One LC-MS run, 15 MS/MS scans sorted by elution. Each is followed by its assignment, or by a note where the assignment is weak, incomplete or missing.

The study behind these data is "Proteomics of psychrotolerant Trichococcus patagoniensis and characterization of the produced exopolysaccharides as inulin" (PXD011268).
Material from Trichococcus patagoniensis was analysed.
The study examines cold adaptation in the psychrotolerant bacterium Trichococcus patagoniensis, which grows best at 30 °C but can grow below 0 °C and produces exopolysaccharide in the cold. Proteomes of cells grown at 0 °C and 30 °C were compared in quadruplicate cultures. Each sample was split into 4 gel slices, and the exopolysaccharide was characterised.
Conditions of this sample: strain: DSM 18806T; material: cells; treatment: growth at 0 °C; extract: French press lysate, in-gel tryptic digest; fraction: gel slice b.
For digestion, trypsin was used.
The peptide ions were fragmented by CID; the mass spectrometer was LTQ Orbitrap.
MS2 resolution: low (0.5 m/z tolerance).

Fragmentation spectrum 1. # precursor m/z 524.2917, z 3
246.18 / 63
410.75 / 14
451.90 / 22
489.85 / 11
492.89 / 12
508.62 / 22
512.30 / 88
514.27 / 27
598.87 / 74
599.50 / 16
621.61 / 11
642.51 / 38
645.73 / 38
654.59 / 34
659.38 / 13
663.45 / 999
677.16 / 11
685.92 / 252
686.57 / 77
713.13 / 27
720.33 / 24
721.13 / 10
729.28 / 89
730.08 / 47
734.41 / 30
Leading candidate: LSSSPDRIPTRDVK (very strong, 99%)
Precursor error: +3.7 ppm
Ion assignments: 246.18 y2, 598.87 y10++, 642.51 y11++, 663.45 b12++, 685.92 y12++, 713.13 b13++, 729.28 y13++

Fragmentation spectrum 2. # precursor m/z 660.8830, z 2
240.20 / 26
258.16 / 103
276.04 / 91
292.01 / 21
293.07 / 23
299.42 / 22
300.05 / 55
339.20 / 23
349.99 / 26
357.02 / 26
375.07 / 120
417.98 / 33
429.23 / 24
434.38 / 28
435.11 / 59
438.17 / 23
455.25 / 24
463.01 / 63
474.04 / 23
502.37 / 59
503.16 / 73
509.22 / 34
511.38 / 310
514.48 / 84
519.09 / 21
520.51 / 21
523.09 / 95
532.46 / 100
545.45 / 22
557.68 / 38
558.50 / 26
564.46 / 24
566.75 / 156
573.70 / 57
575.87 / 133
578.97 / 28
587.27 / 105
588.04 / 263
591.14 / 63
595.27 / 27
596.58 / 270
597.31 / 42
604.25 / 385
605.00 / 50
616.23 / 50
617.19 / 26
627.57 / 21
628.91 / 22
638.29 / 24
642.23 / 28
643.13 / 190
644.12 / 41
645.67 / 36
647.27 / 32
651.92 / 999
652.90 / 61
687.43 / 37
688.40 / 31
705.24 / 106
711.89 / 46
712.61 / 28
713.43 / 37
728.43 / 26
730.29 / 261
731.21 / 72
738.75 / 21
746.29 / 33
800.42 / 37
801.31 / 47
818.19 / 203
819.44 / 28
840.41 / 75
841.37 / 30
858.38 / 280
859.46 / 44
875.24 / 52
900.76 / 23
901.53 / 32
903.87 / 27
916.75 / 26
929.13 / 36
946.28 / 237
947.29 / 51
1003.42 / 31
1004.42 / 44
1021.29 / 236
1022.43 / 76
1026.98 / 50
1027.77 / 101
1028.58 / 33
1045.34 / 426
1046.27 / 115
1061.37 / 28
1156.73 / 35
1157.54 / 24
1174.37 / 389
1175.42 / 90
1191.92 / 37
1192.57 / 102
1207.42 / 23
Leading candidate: LGEYKNLKVEK (very strong, 99%)
Precursor error: +5.0 ppm
Ion assignments: 276.04 y2, 300.05 b3, 375.07 y3, 435.11 a4, 463.01 b4, 503.16 y4, 511.38 y8++, 523.09 b9++, 566.75 y9-H2O++, 575.87 y9++, 591.14 b5, 604.25 y10++, 616.23 y5, 617.19 y5 13C, 651.92 parent-H2O++, 705.24 b6, 730.29 y6, 731.21 y6 13C, 801.31 b7-NH3, 818.19 b7, 840.41 y7-H2O, 858.38 y7, 859.46 y7 13C, 946.28 b8, 947.29 b8 13C, 1003.42 y8-H2O, 1004.42 y8-NH3, 1021.29 y8, 1022.43 y8 13C, 1045.34 b9, 1046.27 b9 13C, 1174.37 b10, 1175.42 b10 13C, 1207.42 y10

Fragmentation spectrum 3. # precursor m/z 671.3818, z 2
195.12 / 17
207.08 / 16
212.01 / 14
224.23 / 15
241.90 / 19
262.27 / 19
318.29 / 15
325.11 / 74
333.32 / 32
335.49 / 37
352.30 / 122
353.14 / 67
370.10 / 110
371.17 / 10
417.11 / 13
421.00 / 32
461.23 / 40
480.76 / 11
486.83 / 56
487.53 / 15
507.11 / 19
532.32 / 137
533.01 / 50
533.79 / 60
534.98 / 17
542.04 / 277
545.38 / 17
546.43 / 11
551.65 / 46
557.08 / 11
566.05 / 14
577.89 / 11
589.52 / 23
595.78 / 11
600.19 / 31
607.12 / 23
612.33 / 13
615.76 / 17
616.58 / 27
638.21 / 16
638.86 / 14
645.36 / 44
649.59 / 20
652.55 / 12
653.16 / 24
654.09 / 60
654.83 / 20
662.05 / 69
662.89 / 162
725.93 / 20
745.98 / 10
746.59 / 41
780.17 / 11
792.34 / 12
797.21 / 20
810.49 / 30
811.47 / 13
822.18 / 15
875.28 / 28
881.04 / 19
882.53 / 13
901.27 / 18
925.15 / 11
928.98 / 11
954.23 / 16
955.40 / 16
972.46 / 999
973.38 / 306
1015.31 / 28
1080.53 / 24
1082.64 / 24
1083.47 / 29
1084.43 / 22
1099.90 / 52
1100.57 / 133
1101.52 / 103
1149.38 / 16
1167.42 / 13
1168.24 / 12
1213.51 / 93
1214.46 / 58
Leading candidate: KIQPETIAQASR (very strong, 99%)
Precursor error: +5.8 ppm
Ion assignments: 333.32 y3, 352.30 b3-H2O, 370.10 b3, 371.17 b3 13C, 461.23 y4, 486.83 y9++, 532.32 y5, 542.04 y10-H2O++, 645.36 y6, 810.49 b7, 811.47 b7 13C, 972.46 y9, 973.38 y9 13C, 1080.53 b10, 1082.64 y10-H2O, 1083.47 y10-NH3, 1084.43 y10-NH3 13C, 1100.57 y10, 1101.52 y10 13C, 1213.51 y11, 1214.46 y11 13C

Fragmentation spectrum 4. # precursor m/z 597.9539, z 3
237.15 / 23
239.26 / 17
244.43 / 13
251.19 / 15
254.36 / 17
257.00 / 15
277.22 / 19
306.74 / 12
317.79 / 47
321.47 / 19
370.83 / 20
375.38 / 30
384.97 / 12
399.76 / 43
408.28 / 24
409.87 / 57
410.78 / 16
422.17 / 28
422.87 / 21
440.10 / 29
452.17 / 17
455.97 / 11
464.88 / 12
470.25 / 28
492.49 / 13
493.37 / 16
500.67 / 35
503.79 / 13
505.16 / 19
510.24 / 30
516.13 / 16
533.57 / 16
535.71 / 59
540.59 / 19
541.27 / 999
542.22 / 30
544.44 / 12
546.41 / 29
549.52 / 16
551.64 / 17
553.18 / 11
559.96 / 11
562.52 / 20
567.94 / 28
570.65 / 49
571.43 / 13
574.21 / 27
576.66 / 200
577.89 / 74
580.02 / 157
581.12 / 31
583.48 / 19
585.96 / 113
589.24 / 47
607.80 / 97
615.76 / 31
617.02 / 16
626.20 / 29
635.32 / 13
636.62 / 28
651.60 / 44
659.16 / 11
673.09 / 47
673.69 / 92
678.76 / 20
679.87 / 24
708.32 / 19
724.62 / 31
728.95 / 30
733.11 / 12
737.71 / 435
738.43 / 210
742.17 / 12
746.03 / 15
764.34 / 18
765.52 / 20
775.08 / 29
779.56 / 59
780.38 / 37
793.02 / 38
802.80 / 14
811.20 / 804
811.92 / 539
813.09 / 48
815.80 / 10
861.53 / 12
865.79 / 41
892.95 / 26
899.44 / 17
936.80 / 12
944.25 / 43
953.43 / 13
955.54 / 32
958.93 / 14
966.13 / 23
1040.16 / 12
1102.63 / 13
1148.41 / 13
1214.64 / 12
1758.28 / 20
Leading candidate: AVM[+15.9949]EMSQTTHSVVMPK (strong, 90%)
Precursor error: +1.9 ppm
Ion assignments: 317.79 b3, 541.27 y14+++, 574.21 y15+++, 607.80 y11++, 673.69 y12++, 737.71 y13++, 793.02 b7, 811.20 y14++

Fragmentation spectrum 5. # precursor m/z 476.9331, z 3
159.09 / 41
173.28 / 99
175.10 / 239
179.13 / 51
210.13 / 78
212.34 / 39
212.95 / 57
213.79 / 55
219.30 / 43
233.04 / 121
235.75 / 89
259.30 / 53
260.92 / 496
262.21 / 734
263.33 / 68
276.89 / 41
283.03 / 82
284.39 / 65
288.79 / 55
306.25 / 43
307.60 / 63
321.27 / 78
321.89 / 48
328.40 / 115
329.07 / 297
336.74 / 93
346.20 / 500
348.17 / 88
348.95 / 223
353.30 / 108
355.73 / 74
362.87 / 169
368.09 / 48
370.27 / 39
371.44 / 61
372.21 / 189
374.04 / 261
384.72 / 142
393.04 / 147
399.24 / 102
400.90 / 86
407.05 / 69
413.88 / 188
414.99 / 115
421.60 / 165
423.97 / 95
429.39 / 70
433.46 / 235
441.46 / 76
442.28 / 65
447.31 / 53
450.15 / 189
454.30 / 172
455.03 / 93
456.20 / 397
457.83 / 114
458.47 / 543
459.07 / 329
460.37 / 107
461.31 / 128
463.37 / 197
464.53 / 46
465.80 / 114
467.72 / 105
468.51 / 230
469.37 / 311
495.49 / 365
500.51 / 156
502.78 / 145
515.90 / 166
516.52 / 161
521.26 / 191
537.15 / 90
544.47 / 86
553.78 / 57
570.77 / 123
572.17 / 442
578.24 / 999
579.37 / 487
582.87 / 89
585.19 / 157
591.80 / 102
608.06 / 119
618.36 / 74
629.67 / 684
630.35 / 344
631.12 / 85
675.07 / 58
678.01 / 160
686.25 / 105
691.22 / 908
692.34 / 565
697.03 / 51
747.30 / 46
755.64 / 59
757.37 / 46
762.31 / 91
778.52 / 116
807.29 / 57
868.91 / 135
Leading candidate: GIDITSVAPTGKGGR (strong, 95%)
Precursor error: +3.0 ppm
Ion assignments: 175.10 y1, 336.74 y7++, 372.21 y8++, 399.24 b4, 469.37 b10-H2O++, 515.90 y11++, 570.77 b12++, 572.17 y12++, 629.67 y13++, 686.25 b7 or y14++, 757.37 b8

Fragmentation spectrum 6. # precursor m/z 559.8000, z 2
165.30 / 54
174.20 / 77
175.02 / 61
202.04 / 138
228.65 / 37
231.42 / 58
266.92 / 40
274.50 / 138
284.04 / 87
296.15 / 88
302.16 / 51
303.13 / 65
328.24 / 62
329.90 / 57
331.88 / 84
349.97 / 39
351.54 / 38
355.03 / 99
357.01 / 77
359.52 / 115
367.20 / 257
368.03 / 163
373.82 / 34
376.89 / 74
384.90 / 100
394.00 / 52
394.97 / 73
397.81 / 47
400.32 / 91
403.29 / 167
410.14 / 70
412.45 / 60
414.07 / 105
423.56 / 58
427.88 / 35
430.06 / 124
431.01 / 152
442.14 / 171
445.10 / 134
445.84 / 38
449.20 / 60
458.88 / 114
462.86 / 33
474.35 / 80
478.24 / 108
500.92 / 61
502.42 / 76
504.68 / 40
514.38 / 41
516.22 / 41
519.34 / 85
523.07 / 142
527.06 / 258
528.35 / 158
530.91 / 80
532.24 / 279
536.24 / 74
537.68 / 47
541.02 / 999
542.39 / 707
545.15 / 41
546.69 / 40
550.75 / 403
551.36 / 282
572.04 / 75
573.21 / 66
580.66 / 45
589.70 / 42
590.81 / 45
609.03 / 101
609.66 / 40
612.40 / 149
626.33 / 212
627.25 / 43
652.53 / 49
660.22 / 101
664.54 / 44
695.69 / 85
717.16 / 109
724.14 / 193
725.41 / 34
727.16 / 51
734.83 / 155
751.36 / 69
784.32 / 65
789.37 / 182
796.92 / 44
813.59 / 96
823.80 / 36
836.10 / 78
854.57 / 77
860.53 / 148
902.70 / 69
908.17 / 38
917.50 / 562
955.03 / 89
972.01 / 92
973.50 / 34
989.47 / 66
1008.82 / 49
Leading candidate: NSGAEGLLVMK (very strong, 99%)
Precursor error: +4.7 ppm
Ion assignments: 174.20 a2, 202.04 b2, 431.01 y8++, 442.14 b5-NH3, 516.22 b6, 550.75 parent-H2O++, 660.22 y6, 725.41 b8-NH3, 789.37 y7, 860.53 y8, 917.50 y9

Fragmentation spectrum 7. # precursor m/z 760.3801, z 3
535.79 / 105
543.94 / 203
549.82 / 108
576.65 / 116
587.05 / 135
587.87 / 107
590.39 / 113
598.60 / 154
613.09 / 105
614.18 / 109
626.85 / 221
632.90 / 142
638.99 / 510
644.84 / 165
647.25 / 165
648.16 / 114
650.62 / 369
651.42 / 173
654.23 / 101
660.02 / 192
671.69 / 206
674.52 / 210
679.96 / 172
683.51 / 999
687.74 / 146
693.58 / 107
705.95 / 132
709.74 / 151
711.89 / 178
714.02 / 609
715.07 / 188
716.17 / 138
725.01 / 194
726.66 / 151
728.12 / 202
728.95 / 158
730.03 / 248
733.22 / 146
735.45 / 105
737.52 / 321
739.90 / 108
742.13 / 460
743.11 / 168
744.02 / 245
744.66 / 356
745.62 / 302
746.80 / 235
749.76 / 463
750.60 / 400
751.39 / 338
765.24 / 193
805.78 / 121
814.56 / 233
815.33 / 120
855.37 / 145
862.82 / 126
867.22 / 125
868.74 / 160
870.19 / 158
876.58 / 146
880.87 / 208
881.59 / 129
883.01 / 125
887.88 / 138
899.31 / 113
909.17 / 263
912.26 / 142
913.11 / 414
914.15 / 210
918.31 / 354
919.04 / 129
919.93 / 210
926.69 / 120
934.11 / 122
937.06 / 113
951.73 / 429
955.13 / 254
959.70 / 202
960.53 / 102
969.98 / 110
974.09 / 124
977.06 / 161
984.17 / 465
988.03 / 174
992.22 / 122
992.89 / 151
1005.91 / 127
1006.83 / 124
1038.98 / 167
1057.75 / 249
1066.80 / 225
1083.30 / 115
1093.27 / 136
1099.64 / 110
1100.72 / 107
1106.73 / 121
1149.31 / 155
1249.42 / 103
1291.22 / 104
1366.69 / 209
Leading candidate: IAEIEANQPETVAYVDELM[+15.9949]K (strong, 90%)
Precursor error: +6.4 ppm
Ion assignments: 598.60 b11++, 638.99 b12-H2O++, 683.51 b13++, 765.24 b14++, 913.11 y7, 914.15 y7 13C, 926.69 y16++, 984.17 y8, 1066.80 b19++, 1083.30 y9 or y19++

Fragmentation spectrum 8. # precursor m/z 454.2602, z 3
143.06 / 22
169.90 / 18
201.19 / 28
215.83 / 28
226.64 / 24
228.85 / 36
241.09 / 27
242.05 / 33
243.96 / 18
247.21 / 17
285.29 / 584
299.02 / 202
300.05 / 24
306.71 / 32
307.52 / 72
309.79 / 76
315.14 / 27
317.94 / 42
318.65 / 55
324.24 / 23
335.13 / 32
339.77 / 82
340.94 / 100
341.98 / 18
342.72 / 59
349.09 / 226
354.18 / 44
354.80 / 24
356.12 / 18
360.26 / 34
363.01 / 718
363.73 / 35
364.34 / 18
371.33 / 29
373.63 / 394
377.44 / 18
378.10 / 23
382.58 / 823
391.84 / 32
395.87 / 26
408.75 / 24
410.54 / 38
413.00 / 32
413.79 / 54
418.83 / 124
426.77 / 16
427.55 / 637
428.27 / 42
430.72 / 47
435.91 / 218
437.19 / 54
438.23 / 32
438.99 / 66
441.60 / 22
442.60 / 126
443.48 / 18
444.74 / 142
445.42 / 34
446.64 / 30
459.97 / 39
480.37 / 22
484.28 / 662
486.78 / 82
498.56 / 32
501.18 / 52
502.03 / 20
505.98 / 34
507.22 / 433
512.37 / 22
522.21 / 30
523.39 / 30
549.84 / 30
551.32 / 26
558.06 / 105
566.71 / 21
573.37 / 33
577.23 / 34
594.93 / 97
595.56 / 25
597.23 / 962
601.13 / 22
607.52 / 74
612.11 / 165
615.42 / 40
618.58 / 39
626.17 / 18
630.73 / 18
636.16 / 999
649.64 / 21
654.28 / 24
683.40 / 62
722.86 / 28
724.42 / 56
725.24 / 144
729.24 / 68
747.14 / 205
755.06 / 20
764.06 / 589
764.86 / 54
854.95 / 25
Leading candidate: VRDILQEFNVK (very strong, 99%)
Precursor error: +5.7 ppm
Ion assignments: 299.02 b5++, 363.01 b6++, 382.58 y6++, 418.83 b7-H2O++, 427.55 b7++, 484.28 b4, 486.78 y8-H2O++, 507.22 y4, 558.06 b9++, 597.23 b5, 636.16 y5, 725.24 b6, 747.14 y6-NH3, 764.06 y6

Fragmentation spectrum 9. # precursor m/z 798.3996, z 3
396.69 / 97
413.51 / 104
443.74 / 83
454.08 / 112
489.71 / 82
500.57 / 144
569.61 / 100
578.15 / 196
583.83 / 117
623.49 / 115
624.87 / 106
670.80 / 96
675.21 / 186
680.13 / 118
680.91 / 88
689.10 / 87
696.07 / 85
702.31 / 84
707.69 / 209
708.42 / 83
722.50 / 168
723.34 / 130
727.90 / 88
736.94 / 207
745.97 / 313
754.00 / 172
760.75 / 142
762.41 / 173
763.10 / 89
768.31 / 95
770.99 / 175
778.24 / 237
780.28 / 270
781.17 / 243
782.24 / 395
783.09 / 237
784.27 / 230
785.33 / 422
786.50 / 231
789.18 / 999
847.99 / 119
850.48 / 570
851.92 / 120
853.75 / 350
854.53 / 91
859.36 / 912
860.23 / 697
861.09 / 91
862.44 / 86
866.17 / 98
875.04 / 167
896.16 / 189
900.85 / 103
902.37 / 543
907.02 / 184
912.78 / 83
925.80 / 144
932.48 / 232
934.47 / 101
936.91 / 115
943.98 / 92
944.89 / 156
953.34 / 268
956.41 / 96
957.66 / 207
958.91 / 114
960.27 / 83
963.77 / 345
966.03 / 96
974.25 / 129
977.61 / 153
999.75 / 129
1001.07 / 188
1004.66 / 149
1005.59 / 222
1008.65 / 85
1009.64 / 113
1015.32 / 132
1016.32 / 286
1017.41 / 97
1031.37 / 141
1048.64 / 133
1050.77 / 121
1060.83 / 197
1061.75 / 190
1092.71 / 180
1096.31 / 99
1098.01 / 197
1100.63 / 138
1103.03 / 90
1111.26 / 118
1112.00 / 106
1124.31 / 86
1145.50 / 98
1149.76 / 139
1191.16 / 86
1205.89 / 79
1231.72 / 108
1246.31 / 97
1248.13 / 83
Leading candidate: SMGVSTIINGGQTMNPSTEDILK (very strong, 99%)
Precursor error: +6.5 ppm
Ion assignments: 624.87 y11++, 745.97 y14++, 789.18 b8, 850.48 y16-H2O++, 859.36 y16++, 902.37 y8, 953.34 b19++, 960.27 b10, 1016.32 y9, 1145.50 b12, 1246.31 b13

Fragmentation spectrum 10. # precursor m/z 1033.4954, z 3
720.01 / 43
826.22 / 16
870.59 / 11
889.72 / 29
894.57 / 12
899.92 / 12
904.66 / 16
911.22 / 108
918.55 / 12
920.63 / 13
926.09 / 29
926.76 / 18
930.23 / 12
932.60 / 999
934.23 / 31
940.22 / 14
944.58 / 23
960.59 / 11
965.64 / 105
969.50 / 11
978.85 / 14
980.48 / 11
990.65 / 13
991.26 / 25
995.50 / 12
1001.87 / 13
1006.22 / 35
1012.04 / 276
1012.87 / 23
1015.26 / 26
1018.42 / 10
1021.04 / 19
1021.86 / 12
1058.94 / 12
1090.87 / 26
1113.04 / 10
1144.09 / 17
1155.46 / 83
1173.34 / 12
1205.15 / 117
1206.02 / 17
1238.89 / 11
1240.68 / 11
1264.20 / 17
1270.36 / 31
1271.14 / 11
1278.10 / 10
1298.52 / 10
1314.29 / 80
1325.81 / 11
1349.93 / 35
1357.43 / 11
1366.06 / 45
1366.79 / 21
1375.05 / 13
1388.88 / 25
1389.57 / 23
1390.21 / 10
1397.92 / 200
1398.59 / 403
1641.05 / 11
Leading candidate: GFVPASMVEDHFVEDFSSYKGKVM[+15.9949]TFK (strong, 90%)
Precursor error: +2.5 ppm
Ion assignments: 720.01 y12++, 932.60 y24+++, 1090.87 y18++, 1155.46 y19++, 1205.15 y20++, 1314.29 y22++, 1349.93 y23++, 1398.59 y24++

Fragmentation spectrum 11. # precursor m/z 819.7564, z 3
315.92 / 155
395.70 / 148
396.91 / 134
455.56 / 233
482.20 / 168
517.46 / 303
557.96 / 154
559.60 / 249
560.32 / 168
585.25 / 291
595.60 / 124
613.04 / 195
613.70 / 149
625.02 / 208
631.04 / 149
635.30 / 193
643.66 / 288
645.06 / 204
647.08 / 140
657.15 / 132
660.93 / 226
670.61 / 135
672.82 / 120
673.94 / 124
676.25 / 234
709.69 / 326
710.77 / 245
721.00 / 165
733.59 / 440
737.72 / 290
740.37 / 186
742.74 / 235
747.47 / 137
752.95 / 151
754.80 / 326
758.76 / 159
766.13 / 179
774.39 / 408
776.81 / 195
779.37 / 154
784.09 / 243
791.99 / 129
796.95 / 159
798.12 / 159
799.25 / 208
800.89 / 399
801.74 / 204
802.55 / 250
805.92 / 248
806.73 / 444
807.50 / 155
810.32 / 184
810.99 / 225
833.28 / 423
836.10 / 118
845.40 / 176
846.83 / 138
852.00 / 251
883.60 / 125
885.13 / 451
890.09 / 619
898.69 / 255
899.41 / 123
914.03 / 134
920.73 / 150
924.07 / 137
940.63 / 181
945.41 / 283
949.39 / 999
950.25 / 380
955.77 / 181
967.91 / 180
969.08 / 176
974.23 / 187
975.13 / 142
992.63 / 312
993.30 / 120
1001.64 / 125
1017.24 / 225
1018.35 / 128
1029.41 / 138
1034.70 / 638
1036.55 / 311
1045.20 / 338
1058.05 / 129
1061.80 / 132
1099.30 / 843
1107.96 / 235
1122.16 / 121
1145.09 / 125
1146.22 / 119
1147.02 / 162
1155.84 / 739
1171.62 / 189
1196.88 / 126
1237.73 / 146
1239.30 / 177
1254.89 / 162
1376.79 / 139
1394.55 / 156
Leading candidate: MKTYQLM[+15.9949]ATAASGIEAITGNELK (moderate, 80%) or M[+15.9949]KTYQLMATAASGIEAITGNELK (very weak, 20%)
Ion assignments (first sequence): 560.32 y5, 635.30 b5-NH3, 747.47 b6-H2O, 774.39 y7, 806.73 b15++, 845.40 y8, 846.83 y17++, 890.09 b17-H2O++, 949.39 b18++, 1099.30 b21++ or y21++, 1155.84 b22++ or b10

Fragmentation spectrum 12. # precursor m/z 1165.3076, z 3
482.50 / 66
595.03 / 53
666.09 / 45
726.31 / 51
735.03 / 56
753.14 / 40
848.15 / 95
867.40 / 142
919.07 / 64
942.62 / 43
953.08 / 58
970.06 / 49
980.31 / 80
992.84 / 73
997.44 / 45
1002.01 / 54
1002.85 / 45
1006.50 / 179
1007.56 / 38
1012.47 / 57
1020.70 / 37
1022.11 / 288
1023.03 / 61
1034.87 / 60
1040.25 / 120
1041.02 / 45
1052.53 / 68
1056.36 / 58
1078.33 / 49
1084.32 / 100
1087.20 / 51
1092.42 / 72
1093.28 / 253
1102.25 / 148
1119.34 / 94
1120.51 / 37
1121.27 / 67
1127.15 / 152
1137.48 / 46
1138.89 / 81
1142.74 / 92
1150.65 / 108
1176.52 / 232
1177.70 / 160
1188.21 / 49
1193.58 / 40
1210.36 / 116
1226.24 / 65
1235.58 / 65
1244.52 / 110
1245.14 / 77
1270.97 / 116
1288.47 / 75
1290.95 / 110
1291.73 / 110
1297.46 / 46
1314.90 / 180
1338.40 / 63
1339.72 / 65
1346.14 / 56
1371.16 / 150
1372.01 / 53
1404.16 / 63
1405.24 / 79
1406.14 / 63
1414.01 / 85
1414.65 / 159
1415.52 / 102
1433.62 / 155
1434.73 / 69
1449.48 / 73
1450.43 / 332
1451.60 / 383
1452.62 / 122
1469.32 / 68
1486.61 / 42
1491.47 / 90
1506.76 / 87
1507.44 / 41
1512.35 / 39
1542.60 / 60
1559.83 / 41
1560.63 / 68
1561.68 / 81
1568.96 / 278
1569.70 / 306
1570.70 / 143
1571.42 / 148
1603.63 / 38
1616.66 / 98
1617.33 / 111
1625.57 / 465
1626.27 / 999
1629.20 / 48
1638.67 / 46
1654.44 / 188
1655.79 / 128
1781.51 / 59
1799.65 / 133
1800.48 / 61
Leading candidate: DTHGALASLSSVAKIPYKYSLDGISNTFSIIPK (strong, 90%)
Precursor error: +14.5 ppm
Ion assignments: 666.09 b7, 726.31 b15++, 753.14 b8, 1002.01 b19++, 1006.50 y9, 1007.56 y9 13C, 1022.11 y18++, 1040.25 b11, 1084.32 b31+++, 1102.25 b21++, 1119.34 y10, 1120.51 y10 13C, 1127.15 y32+++, 1142.74 y20++, 1150.65 b22-H2O++, 1176.52 y11, 1177.70 y11 13C, 1188.21 b23++, 1210.36 b13, 1244.52 b24++, 1270.97 y23++, 1314.90 y24++, 1338.40 b14, 1371.16 y25++, 1414.65 y26++, 1433.62 b15-H2O, 1434.73 b15-H2O 13C, 1450.43 y27++, 1451.60 b15, 1452.62 b15 13C, 1469.32 b28++, 1491.47 y14, 1506.76 y28++, 1561.68 y30-H2O++, 1569.70 b30++, 1616.66 b31-H2O++, 1626.27 b31++

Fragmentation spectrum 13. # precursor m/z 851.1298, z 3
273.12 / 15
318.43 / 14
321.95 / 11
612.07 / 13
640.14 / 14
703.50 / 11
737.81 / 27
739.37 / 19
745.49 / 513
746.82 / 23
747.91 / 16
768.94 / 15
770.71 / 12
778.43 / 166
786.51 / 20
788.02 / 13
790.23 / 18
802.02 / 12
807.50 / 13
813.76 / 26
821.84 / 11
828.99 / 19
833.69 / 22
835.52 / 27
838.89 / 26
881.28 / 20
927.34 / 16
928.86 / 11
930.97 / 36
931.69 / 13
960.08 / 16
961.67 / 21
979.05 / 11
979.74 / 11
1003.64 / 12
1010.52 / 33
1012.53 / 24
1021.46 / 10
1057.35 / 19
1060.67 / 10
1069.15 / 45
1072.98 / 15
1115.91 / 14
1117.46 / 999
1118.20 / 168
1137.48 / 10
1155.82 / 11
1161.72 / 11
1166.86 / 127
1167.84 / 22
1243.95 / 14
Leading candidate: AFVPLYVAEDSGIEEKIETIVTK (strong, 90%)
Precursor error: +8.1 ppm
Ion assignments: 745.49 y20+++, 746.82 b14++, 778.43 y21+++, 786.51 y7-NH3, 881.28 y16++, 930.97 y17++, 1012.53 y18++, 1069.15 y19++, 1117.46 y20++, 1166.86 y21++

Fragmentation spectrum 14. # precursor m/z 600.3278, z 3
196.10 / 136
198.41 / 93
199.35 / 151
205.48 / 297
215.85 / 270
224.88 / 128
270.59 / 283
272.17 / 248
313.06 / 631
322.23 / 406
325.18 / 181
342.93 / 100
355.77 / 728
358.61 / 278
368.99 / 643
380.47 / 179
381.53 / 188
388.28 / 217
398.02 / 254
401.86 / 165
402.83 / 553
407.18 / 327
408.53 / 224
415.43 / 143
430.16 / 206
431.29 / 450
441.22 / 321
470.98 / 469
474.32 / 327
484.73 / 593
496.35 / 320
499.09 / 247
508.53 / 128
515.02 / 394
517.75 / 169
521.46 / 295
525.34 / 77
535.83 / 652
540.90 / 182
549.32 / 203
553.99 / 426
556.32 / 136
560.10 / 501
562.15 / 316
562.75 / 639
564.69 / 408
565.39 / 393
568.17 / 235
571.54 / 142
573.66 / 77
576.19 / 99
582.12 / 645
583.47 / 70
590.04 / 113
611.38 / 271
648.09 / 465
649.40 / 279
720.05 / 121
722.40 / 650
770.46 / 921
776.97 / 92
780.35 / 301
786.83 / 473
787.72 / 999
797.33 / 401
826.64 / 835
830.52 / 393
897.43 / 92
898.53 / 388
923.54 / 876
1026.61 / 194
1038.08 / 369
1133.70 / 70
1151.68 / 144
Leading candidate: LLEEHTAEDLVAAFLK (very strong, 99%)
Precursor error: +5.7 ppm
Ion assignments: 407.18 y3, 549.32 y5, 562.75 y15+++, 576.19 b10++, 648.09 y6, 722.40 y13++, 770.46 b14++, 786.83 y14++, 826.64 b15++, 1038.08 b9

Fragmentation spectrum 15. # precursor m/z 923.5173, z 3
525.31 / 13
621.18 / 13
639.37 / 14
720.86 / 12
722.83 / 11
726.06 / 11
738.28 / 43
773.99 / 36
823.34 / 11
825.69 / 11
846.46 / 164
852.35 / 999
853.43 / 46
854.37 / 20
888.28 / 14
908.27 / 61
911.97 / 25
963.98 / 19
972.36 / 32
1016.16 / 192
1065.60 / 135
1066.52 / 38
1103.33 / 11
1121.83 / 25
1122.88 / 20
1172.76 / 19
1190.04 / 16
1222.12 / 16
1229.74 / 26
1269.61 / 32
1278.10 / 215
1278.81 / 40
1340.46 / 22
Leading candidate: VNPNTLVSQIGVGQQQLVEIAKAFSK (strong, 90%)
Precursor error: +2.5 ppm
Ion assignments: 738.28 b7, 773.99 y14++, 846.46 y24-H2O+++, 852.35 y16++, 972.36 y18++, 1016.16 y19++, 1065.60 y20++, 1229.74 y23++, 1278.10 y24++